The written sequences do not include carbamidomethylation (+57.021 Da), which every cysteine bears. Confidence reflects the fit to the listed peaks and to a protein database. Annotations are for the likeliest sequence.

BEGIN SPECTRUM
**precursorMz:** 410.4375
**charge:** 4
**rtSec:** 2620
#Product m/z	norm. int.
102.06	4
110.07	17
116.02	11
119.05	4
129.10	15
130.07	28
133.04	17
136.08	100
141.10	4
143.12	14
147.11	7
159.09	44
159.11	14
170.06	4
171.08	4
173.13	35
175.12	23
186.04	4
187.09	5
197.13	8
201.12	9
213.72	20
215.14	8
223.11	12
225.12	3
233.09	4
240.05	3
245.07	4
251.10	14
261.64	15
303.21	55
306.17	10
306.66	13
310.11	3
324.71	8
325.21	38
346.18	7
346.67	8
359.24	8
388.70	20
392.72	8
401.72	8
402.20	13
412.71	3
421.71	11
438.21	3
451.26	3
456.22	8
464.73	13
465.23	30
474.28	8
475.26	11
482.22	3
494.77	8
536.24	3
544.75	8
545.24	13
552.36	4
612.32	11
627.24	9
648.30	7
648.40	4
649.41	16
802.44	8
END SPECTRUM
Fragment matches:
175.12 y1 +R
303.21 y2 +K
475.26 y4 +GN(deam)
159.09 y4³⁺
612.32 y5 +H
306.66 y5²⁺
421.71 y7²⁺ +TE
465.23 y8²⁺ +S
545.24 y9²⁺ +C
251.10 b2 +YS
412.71 y7-H2O²⁺
456.22 y8-H2O²⁺
536.24 y9-H2O²⁺
233.09 b2-H2O
346.18 b3-H2O
223.11 a2
173.13 internal-SI-CO
201.12 internal-SI
310.11 internal-HGN(deam)
438.21 internal-HGN(deam)K
102.06 E immonium
110.07 H immonium
133.04 C(cam) immonium
136.08 Y immonium
Putative peptide: YSIWCSTEHGN(deam)KR 0.98
Mods: deamidation on N11
Formula: C70H103N21O23S
Error: -2.9 ppm
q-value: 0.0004
Neutral mass: 1637.721 Da
Order taken from the database: Y1-S2, I3-W4, T7-E8, G10-N11

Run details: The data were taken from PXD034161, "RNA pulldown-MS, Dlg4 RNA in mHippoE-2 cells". The sample comes from Mus musculus. Conditions of this sample: strain: mHippoE-2; material: hippocampal cell line lysate; extract: RNA pulldown, streptavidin-agarose, biotin elution. The proteins were cleaved with trypsin. Spectra were acquired on Q Exactive HF.